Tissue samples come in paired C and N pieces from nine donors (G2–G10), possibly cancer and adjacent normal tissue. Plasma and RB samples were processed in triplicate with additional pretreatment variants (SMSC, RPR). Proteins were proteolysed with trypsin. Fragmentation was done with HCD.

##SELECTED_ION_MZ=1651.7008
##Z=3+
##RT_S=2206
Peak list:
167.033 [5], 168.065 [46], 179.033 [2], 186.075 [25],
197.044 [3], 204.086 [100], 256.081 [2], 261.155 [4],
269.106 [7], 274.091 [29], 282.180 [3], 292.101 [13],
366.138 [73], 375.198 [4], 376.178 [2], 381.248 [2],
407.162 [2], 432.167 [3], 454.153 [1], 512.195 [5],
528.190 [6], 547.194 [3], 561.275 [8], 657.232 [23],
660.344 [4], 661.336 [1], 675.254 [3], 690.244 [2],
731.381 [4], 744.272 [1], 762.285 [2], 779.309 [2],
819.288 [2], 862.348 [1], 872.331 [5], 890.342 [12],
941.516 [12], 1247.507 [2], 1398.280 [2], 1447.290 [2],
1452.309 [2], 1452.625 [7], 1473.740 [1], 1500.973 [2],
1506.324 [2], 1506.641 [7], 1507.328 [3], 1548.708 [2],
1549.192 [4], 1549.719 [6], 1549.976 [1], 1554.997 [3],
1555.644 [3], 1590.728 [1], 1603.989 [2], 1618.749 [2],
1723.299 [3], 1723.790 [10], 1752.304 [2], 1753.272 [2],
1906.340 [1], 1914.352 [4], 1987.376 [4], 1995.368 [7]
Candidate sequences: no confident match